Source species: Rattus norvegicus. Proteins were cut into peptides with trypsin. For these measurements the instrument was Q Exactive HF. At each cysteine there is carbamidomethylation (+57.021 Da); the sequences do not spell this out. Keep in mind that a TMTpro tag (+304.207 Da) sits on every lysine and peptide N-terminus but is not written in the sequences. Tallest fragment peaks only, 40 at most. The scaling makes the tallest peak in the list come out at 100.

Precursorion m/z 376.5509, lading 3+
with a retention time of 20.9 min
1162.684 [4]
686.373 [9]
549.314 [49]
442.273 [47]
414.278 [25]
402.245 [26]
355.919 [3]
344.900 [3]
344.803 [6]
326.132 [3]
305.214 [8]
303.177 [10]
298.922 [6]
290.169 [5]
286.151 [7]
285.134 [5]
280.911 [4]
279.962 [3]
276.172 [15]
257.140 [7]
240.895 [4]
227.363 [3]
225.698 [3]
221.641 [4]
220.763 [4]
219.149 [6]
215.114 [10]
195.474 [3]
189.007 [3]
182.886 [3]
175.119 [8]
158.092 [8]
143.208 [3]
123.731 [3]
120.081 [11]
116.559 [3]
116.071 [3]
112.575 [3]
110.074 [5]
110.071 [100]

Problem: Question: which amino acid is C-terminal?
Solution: Arginine (R).

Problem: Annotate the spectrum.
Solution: y1 +R = 175.12, y3 +AG = 303.18, y4 +V = 402.25, y5 +F = 549.31, y6 +H = 686.37, b1 +H = 442.27, b1(2+) = 221.64, b2(2+) +H = 290.17, y1-NH3 = 158.09, y2-NH3 = 215.11, y3-NH3 = 286.15, a1 = 414.28, int(HF-CO) = 257.14, int(HF) = 285.13, imm(H) = 110.07, imm(F) = 120.08, cleaved tag = 305.21

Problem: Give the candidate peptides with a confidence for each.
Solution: HHFVAGR (prob. 99%)

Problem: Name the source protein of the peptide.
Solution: YjeF N-terminal domain containing 3 (Yjefn3, F1M695), residues 249 to 255.

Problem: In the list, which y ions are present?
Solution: y1, y3, y4, y5 and y6.